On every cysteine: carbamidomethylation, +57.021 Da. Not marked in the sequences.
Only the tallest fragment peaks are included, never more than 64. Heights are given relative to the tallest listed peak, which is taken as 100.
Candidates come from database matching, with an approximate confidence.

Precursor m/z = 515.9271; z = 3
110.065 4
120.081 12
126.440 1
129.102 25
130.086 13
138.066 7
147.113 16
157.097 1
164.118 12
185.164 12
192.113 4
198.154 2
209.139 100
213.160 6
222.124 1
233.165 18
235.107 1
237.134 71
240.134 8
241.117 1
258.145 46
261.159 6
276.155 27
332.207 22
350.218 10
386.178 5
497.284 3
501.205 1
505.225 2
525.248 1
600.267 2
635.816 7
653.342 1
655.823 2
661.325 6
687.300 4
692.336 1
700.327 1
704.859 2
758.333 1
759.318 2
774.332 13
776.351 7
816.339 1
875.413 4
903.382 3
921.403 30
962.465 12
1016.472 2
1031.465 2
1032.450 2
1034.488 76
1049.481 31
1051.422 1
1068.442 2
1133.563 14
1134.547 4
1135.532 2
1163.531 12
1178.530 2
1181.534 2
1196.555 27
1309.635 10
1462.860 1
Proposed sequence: HVIFSSVDRGGDEK
Estimated probability: 0.99
Could also be: -
PTMs: none; Elemental formula: C66H104N20O23; Explained intensity: 70%; Bond coverage: 10 of 13
Marked peaks: 110.065: b2-H2O^2+, 120.081: F immonium, 129.102: y1-H2O, 130.086: y1-NH3, 147.113: y1, 185.164: int(VI-CO), 209.139: a2, 213.160: int(VI), 233.165: int(IF-CO), 235.107: int(FS), 237.134: b2, 258.145: y2-H2O, 261.159: int(IF), 276.155: y2, 332.207: b3-H2O, 350.218: b3, 386.178: int(DRGG), 497.284: b4, 505.225: y5, 525.248: y10^2+, 635.816: b12^2+, 653.342: b6-H2O, 661.325: y6, 700.327: b13^2+, 704.859: y13^2+, 758.333: y7-H2O, 759.318: y7-NH3, 776.351: y7, 875.413: y8, 1031.465: y10-H2O, 1032.450: y10-NH3, 1049.481: y10, 1178.530: y11-H2O, 1196.555: y11, 1309.635: y12

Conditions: Biological source: Sordaria macrospora. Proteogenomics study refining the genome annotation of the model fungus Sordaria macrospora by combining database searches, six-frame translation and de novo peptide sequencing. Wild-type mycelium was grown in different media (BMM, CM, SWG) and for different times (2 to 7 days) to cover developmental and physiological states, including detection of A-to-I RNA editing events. Sample conditions: strain: R19027 (wild type); genotype: wild type; genome: PRJNA391581; material: mycelium; time: 7 days; medium: BMM liquid medium; method: trypsin digestion, pH 8. Digestion protease: trypsin.